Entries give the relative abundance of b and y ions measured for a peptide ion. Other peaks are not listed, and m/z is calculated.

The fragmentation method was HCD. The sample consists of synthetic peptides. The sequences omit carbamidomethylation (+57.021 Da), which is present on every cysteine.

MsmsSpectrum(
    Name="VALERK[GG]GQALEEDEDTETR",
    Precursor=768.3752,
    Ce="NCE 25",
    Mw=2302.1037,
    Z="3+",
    mz=np.array([171.113, 175.119, 276.167, 284.197, 405.209, 413.239, 433.180, 434.754, 497.702, 498.783, 506.257, 534.301, 562.223, 569.341, 590.844, 618.765, 621.284, 654.284, 655.365, 718.313, 719.886, 750.326, 777.400, 811.478, 841.921, 865.353, 867.892, 899.434, 945.943, 994.396, 996.559, 1010.464, 1014.479, 1065.003, 1067.006, 1102.525, 1123.439, 1180.680, 1236.523, 1307.560, 1309.722]),
    height=np.array([280, 40, 190, 70, 80, 50, 20, 20, 20, 210, 180, 440, 40, 90, 560, 90, 260, 40, 550, 30, 290, 330, 170, 80, 100, 610, 50, 100, 190, 830, 140, 290, 40, 20, 440, 160, 1000, 90, 360, 190, 50]),
    assignment=["b2", "y1", "y2", "b3", "y3", "b4", "y7 2+", "b7 2+", "y8 2+", "b8 2+", "y4", "b9 2+", "y9 2+", "b5", "b10 2+", "y10 2+", "y5", "y11 2+", "b11 2+", "y12 2+", "b12 2+", "y6", "b13 2+", "b6", "b14 2+", "y7", "y14 2+", "b15 2+", "y15 2+", "y8", "b8", "y16 2+", "b17 2+", "b18 2+", "y17 2+", "y18 2+", "y9", "b10", "y10", "y11", "b11"]
)

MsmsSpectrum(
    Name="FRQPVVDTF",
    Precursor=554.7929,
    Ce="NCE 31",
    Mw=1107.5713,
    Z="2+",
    mz=np.array([166.086, 265.148, 267.134, 304.177, 314.682, 382.161, 421.730, 432.235, 472.253, 481.259, 529.288, 628.357, 727.425, 842.452, 943.500, 961.510]),
    height=np.array([520, 40, 350, 110, 40, 20, 30, 220, 40, 20, 30, 600, 640, 1000, 240, 20]),
    assignment=["y1", "b4 2+", "y2", "b2", "b5 2+", "y3", "b7 2+", "b3", "b8 2+", "y8 2+", "b4", "b5", "b6", "b7", "b8", "y8"]
)

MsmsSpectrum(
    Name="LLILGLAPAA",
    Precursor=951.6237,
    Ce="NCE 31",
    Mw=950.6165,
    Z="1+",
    mz=np.array([161.092, 227.175, 258.145, 329.182, 340.259, 453.344, 510.365, 612.372, 623.449, 694.486]),
    height=np.array([32, 508, 889, 333, 492, 79, 1000, 32, 254, 190]),
    assignment=["y2", "b2", "y3", "y4", "b3", "b4", "b5", "y7", "b6", "b7"]
)

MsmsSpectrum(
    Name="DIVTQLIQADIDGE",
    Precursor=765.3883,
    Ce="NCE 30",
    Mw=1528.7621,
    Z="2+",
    mz=np.array([148.060, 205.082, 229.118, 320.109, 328.187, 429.234, 433.193, 548.220, 557.293, 619.257, 670.377, 747.316, 783.461, 982.557, 1097.584]),
    height=np.array([570, 140, 560, 1000, 270, 170, 430, 110, 210, 70, 650, 240, 190, 80, 100]),
    assignment=["y1", "y2", "b2", "y3", "b3", "b4", "y4", "y5", "b5", "y6", "b6", "y7", "b7", "b9", "b10"]
)

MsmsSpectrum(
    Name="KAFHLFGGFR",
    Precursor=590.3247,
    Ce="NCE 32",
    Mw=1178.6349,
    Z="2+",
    mz=np.array([175.119, 200.139, 347.208, 379.209, 417.224, 436.230, 484.267, 490.759, 526.277, 583.299, 597.351, 696.383, 744.419, 833.442, 858.462, 980.510, 1051.547]),
    height=np.array([300, 90, 130, 30, 560, 250, 240, 410, 270, 880, 170, 1000, 50, 710, 20, 330, 280]),
    assignment=["y1", "b2", "b3", "y3", "y7 2+", "y4", "b4", "y8 2+", "y9 2+", "y5", "b5", "y6", "b6", "y7", "b8", "y8", "y9"]
)

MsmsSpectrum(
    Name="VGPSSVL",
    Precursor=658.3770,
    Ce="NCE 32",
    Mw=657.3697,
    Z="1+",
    mz=np.array([157.097, 254.150, 341.182, 428.214, 502.287, 527.282, 559.309]),
    height=np.array([230, 160, 160, 550, 1000, 270, 380]),
    assignment=["b2", "b3", "b4", "b5", "y5", "b6", "y6"]
)

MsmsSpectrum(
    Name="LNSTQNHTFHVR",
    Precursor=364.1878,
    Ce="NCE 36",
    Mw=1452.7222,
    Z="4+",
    mz=np.array([175.119, 206.127, 228.134, 274.187, 279.661, 330.185, 398.714, 411.246, 455.736, 558.315, 659.362, 796.421, 910.464, 1038.523]),
    height=np.array([1000, 150, 60, 420, 60, 50, 70, 540, 30, 550, 620, 190, 100, 20]),
    assignment=["y1", "y3 2+", "b2", "y2", "y4 2+", "y5 2+", "y6 2+", "y3", "y7 2+", "y4", "y5", "y6", "y7", "y8"]
)

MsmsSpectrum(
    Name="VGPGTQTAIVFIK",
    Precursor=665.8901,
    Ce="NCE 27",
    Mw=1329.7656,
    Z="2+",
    mz=np.array([147.113, 157.097, 260.197, 311.171, 407.265, 412.219, 506.334, 587.845, 616.356, 619.418, 690.455, 791.503, 825.446, 919.561, 924.515, 1020.609, 1071.583, 1077.630, 1174.683]),
    height=np.array([50, 10, 40, 20, 80, 20, 50, 1000, 370, 30, 40, 100, 30, 90, 30, 60, 20, 60, 30]),
    assignment=["y1", "b2", "y2", "b4", "y3", "b5", "y4", "y11 2+", "y12 2+", "y5", "y6", "y7", "b9", "y8", "b10", "y9", "b11", "y10", "y11"]
)

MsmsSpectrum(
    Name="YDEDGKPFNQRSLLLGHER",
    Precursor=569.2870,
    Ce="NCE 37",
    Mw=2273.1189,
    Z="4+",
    mz=np.array([175.119, 221.114, 249.625, 279.098, 304.162, 441.220, 498.242, 522.955, 604.847, 611.326, 623.003, 661.868, 704.359, 724.410, 735.402, 783.929, 832.407, 876.487, 924.526, 934.000]),
    height=np.array([130, 20, 20, 60, 40, 30, 170, 30, 20, 80, 20, 50, 30, 30, 90, 1000, 20, 70, 40, 40]),
    assignment=["y1", "y3 2+", "y4 2+", "b2", "y2", "y3", "y4", "y13 3+", "y10 2+", "y5", "y16 3+", "y11 2+", "y18 3+", "y6", "y12 2+", "y13 2+", "b14 2+", "y15 2+", "y8", "y16 2+"]
)

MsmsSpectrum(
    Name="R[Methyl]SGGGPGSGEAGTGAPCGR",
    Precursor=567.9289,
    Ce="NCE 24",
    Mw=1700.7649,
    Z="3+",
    mz=np.array([232.140, 245.116, 263.640, 280.634, 292.151, 335.667, 359.669, 364.178, 372.199, 388.179, 392.171, 423.698, 428.699, 464.218, 489.224, 492.728, 543.252, 560.261, 571.763, 583.295, 607.281, 617.282, 670.327, 718.330, 727.348, 775.352, 846.389, 856.391, 927.428, 975.431, 984.449, 1032.453, 1213.556]),
    height=np.array([30, 260, 10, 30, 40, 90, 110, 80, 10, 50, 20, 50, 690, 450, 1000, 340, 350, 260, 170, 170, 200, 920, 320, 290, 230, 750, 230, 470, 210, 20, 120, 10, 60]),
    assignment=["y2", "y4 2+", "b6 2+", "y5 2+", "b7 2+", "b8 2+", "y7 2+", "b9 2+", "b4", "y8 2+", "y3", "y9 2+", "b10 2+", "b11 2+", "y4", "b12 2+", "b13 2+", "y5", "b14 2+", "b7", "b15 2+", "y6", "b8", "y7", "b9", "y8", "y9", "b10", "b11", "y10", "b12", "y11", "b15"]
)

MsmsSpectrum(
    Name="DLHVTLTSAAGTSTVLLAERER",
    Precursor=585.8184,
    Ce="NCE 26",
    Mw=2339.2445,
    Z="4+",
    mz=np.array([175.119, 229.118, 434.232, 465.246, 469.751, 493.293, 543.817, 587.333, 637.857, 666.367, 679.377, 701.886, 704.718, 737.405, 780.425, 780.921, 831.444, 867.457, 938.494]),
    height=np.array([25, 50, 50, 25, 75, 25, 75, 175, 150, 1000, 100, 675, 50, 175, 100, 200, 75, 75, 50]),
    assignment=["y1", "b2", "b8 2+", "b4", "b9 2+", "y8 2+", "y9 2+", "y10 2+", "y11 2+", "y12 2+", "b6", "y13 2+", "y20 3+", "y14 2+", "b7", "y15 2+", "y16 2+", "b8", "b9"]
)

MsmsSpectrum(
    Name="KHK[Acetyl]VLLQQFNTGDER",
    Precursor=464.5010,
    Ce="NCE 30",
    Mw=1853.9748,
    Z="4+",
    mz=np.array([146.094, 175.119, 218.637, 266.161, 268.171, 289.132, 297.192, 304.162, 324.713, 381.255, 419.188, 436.267, 445.285, 476.210, 509.314, 535.335, 577.258, 582.848, 639.870, 648.419, 691.301, 761.503, 838.369, 889.562, 1017.620]),
    height=np.array([40, 190, 30, 60, 70, 50, 20, 1000, 220, 270, 180, 190, 430, 490, 340, 250, 460, 80, 30, 310, 360, 220, 60, 120, 30]),
    assignment=["b3 3+", "y1", "b3 2+", "b2", "b4 2+", "y5 2+", "b7 3+", "y2", "b5 2+", "b6 2+", "y3", "b3", "b7 2+", "y4", "b8 2+", "b4", "y5", "b9 2+", "b10 2+", "b5", "y6", "b6", "y7", "b7", "b8"]
)

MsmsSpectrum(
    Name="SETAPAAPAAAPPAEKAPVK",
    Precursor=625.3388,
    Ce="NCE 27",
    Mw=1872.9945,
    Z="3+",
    mz=np.array([147.113, 217.082, 318.130, 343.234, 389.167, 468.779, 504.298, 623.861, 628.294, 659.380, 694.898, 743.425, 778.943, 829.467, 839.499, 936.551, 1007.588, 1078.625, 1246.715]),
    height=np.array([10, 260, 180, 20, 60, 190, 10, 300, 20, 90, 40, 1000, 150, 170, 60, 250, 60, 30, 110]),
    assignment=["y1", "b2", "b3", "y3", "b4", "y9 2+", "y10 2+", "y13 2+", "b7", "y14 2+", "y15 2+", "y16 2+", "y17 2+", "y18 2+", "y8", "y9", "y10", "y11", "y13"]
)